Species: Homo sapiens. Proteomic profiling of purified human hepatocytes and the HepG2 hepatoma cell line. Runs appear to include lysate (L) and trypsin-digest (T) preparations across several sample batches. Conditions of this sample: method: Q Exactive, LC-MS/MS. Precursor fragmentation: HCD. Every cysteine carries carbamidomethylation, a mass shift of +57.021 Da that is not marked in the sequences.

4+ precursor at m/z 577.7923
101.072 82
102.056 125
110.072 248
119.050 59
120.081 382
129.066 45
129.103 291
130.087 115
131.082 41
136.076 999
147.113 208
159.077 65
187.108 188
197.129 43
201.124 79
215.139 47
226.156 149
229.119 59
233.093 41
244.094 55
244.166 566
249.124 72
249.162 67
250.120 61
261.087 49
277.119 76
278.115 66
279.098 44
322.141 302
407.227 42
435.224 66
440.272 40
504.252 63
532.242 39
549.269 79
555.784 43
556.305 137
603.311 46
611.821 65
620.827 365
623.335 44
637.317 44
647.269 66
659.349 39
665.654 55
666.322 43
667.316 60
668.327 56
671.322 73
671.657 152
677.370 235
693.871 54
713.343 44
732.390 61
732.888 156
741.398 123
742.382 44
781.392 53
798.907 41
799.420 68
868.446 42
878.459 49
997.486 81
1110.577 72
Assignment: TGYINYDQLEENARLFHPK - 0.99
Modifications: none
Mass error: +5.1 ppm
Matched intensity: 71%
Cleavages seen: 11 of 18
Protein: Serine hydroxymethyltransferase, cytosolic (SHMT1, P34896)
Residues: 178-196
Species: Homo sapiens
Residues whose order the peaks leave open: T1-G2, E11-H17
Fragment ions: 147.113 (y1); 244.166 (y2); 556.305 (y9^2+); 620.827 (y10^2+); 677.370 (y11^2+); 741.398 (y12^2+); 798.907 (y13^2+); 159.077 (b2); 322.141 (b3); 435.224 (b4); 549.269 (b5); 129.103 (y1-H2O); 130.087 (y1-NH3); 226.156 (y2-H2O); 611.821 (y10-H2O^2+); 732.390 (y12-H2O^2+); 732.888 (y12-NH3^2+); 532.242 (b5-NH3); 131.082 (a2); 407.227 (a4); 244.094 (int DQ); 250.120 (int NY-CO); 278.115 (int NY); 279.098 (int YD); 101.072 (Imm-Q); 102.056 (Imm-E); 110.072 (Imm-H); 120.081 (Imm-F); 136.076 (Imm-Y)